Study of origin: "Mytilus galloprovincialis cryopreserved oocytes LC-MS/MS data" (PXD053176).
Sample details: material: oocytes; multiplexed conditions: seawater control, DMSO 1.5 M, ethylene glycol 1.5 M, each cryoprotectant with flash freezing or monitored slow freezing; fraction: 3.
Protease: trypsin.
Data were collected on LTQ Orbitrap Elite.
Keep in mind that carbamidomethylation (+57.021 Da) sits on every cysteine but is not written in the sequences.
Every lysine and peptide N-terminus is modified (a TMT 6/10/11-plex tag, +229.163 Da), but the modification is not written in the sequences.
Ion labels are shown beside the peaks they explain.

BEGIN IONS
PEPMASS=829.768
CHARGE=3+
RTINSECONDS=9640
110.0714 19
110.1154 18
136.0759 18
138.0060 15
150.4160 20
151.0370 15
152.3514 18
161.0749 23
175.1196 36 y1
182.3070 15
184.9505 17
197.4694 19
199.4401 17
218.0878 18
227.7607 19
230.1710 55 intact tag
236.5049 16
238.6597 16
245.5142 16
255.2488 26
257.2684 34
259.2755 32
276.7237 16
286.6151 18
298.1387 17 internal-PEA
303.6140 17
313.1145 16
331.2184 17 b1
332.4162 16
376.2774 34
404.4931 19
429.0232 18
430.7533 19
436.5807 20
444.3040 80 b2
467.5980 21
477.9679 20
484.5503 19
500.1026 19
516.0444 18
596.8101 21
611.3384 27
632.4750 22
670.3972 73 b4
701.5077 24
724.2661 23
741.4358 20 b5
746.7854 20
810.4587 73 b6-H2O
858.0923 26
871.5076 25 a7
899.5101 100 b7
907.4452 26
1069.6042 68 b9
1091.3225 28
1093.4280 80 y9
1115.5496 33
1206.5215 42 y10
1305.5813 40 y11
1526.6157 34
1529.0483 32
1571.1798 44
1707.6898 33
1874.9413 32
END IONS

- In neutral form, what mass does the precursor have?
  M = (m/z − 1.00728) × 3 = 2486.282 Da.

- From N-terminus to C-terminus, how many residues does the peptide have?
  21 residues in total.

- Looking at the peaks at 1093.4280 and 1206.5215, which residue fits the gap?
  The residue mass of leucine or isoleucine (L/I) is 113.0841, which matches the gap of 113.0935.

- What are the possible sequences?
  TIPEASALGLVLSENEENESR
Posterior probability: 90%

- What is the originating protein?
  PAN2 (A0A126Q9B5), residues 601 to 621 (not unique: other genes encoding it, 1).